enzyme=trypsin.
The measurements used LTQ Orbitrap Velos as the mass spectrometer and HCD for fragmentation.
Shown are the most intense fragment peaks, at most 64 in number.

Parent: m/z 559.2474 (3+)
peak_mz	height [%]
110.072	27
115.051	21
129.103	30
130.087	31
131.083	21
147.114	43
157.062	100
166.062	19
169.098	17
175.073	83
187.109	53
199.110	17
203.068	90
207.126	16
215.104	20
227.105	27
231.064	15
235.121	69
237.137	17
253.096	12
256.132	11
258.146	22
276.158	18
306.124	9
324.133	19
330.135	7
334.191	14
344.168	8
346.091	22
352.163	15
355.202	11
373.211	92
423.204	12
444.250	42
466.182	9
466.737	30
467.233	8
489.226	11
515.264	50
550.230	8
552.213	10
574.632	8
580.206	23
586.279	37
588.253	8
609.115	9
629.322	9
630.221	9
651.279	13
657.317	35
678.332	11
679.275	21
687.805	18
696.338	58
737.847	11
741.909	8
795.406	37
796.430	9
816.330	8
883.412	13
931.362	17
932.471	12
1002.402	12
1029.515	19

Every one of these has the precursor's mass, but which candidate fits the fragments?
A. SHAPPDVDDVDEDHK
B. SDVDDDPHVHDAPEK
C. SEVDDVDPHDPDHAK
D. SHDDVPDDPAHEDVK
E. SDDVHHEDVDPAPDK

SDVDDDPHVHDAPEK, choice B. In terms of matched b and y ions, the counts are 1 for A, 13 for B, 2 for C, 3 for D and 2 for E.

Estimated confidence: 0.99
Annotated peaks: H immonium (110.072), y1-H2O (129.103), y1-NH3 (130.087), y1 (147.114), internal-AP (169.098), a2 (175.073), y3^2 (187.109), internal-PE-CO (199.110), b2 (203.068), internal-PH-CO (207.126), internal-DV (215.104), internal-PE (227.105), internal-DD (231.064), internal-PH (235.121), internal-HV (237.137), internal-HD (253.096), y2-H2O (258.146), y2 (276.158), internal-HDA (324.133), internal-DVD (330.135), internal-PHV (334.191), internal-DDD (346.091), internal-VHD (352.163), y3-H2O (355.202), y3 (373.211), internal-VHDA (423.204), y4 (444.250), y8^2 (466.737), internal-HVHD (489.226), y9^2 (515.264), b10-H2O^2 (550.230), internal-PHVHD (586.279), internal-PHVHDA (657.317), y6-H2O (678.332), y12^2 (687.805), y6 (696.338), y7 (795.406), y8 (932.471), y9 (1029.515)